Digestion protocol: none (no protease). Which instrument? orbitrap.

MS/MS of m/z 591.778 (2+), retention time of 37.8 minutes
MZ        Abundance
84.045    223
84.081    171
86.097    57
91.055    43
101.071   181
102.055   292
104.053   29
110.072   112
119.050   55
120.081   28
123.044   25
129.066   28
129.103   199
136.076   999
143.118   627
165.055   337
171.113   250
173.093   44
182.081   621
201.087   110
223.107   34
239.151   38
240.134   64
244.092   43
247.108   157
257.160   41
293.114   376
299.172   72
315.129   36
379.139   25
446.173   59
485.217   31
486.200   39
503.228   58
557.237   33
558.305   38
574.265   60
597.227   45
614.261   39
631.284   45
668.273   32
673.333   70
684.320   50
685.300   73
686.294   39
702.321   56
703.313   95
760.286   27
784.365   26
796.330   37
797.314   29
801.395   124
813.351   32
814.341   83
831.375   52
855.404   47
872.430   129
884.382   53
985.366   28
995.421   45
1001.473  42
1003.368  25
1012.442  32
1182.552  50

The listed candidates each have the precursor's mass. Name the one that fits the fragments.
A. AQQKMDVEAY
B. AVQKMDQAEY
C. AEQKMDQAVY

Answer: B
Match counts for b and y ions: 5 for A, 10 for B and 5 for C.

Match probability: 0.99
What each peak is:
mz,ion
84.045,imm(E-H2O)
84.081,imm(K-NH3)
101.071,imm(Q)
102.055,imm(E)
104.053,imm(M)
136.076,imm(Y)
143.118,a2
171.113,b2
173.093,int. AE-CO
182.081,y1
201.087,int. AE
244.092,int. DQ
257.160,int. QK
293.114,y2-H2O
299.172,b3
315.129,int. DQA
446.173,int. MDQA
503.228,int. QKMD
558.305,b5
673.333,b6
784.365,b7-NH3
801.395,b7
855.404,b8-NH3
872.430,b8
884.382,y7
995.421,y8-NH3
1001.473,b9
1012.442,y8
1182.552,prec